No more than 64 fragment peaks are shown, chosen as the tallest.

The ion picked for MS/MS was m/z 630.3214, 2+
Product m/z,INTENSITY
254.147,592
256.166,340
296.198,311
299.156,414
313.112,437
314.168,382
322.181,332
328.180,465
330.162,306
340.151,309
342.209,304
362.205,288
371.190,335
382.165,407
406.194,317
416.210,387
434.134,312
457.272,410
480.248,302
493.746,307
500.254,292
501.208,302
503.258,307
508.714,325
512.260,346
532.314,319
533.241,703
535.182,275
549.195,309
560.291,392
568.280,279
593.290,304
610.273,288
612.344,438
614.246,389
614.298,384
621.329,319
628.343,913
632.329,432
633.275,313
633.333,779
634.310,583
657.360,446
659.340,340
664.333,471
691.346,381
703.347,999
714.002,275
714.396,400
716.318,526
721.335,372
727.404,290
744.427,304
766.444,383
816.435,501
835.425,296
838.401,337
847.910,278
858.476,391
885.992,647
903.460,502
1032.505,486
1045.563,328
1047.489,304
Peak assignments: 533.241 = y4 | 703.347 = y6 +AV | 816.435 = y7 +L | 903.460 = y8 +S | 1032.505 = y9 +E | 727.404 = b7 | 614.298 = y5-H2O | 340.151 = b3-NH3 | 621.329 = precursor-H2O^2 | 330.162 = int(ESL)
First choice: LNESLAVWGDR (confidence 0.99)
Mods: none | Formula: C55H86N16O18 | Monoisotopic mass: 1258.6306 Da | Precursor mass error: -1.9 ppm | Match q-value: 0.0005 | Residues whose order the peaks leave open: L1-N2, A6-V7, W8-R11

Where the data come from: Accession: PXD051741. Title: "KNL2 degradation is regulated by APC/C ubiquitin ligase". The sample was prepared from Arabidopsis thaliana. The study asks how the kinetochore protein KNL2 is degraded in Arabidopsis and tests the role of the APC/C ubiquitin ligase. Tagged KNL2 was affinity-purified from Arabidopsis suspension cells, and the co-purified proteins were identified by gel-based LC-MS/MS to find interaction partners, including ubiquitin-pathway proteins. Conditions of this sample: extract: IgG bead affinity purification, in-gel tryptic digest. The sample was digested using trypsin. Which instrument? maXis.